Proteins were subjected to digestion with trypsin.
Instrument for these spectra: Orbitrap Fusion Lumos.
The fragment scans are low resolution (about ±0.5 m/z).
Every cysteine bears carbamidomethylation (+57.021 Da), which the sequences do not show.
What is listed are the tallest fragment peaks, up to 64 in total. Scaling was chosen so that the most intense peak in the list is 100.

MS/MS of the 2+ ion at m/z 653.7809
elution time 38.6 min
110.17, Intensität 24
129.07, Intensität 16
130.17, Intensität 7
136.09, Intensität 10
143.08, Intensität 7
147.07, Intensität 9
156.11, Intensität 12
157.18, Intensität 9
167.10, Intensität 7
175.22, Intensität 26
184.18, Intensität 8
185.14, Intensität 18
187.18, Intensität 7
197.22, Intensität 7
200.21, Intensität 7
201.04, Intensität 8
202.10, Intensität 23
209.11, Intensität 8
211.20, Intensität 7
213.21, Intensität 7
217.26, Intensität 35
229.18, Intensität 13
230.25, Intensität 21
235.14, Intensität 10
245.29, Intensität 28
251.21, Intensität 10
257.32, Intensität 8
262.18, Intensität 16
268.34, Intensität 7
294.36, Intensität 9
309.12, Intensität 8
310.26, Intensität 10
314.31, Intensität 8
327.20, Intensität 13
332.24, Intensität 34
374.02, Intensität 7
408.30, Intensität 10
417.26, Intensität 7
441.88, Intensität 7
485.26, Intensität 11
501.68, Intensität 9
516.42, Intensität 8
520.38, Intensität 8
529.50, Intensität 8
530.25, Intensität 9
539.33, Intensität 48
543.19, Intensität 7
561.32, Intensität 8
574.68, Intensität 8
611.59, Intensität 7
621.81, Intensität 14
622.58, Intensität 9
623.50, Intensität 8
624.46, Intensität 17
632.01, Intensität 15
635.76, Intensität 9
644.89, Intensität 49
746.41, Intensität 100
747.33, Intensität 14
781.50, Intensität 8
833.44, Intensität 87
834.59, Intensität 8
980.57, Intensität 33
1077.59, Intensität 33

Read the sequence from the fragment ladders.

The 2+ precursor ion, m/z 653.7809, has neutral mass 1305.547 Da.

Reading the y ions from the C-terminus, with water plus a proton (19.018) as the start:
y1 175.22: +156.20 = R
y2 262.18: +86.96 = S
y4 520.38: +258.20 = a gap consistent with E + E
y6 746.41: +226.03 = a gap consistent with E + P, or L/I + L/I
y7 833.44: +87.03 = S
y8 980.57: +147.13 = F
y9 1077.59: +97.02 = P
Gap from the last y ion to MH+: 228.96 = a gap consistent with D + N, or K/Q + T

b series, read from the N-terminus, beginning at a proton (1.007):
b2 230.25: +229.24 = a gap consistent with D + N, or K/Q + T
b3 327.20: +96.95 = P
b5 561.32: +234.12 = a gap consistent with A + Y, or F + S, or H + P, or M(+15.99) + S

These singly charged ions give only part of the sequence: [229.24]PFS[226.03][258.20]SR.

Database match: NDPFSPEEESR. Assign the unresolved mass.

229.24: ND, 229.070 by calculation
226.03: PE, 226.095 by calculation
258.20: EE, 258.085 by calculation
Calculated mass 1305.547 Da; observed 1305.547 Da.

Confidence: high
Ions assigned: 175.22 -> y1; 262.18 -> y2; 520.38 -> y4; 746.41 -> y6; 374.02 -> y6++; 833.44 -> y7; 417.26 -> y7++; 980.57 -> y8; 1077.59 -> y9; 539.33 -> y9++; 230.25 -> b2; 327.20 -> b3; 561.32 -> b5; 245.29 -> y2-NH3; 213.21 -> b2-NH3; 309.12 -> b3-H2O; 310.26 -> b3-NH3; 543.19 -> b5-H2O; 202.10 -> a2; 644.89 -> precursor-H2O++; 747.33 -> y6 isotope; 834.59 -> y7 isotope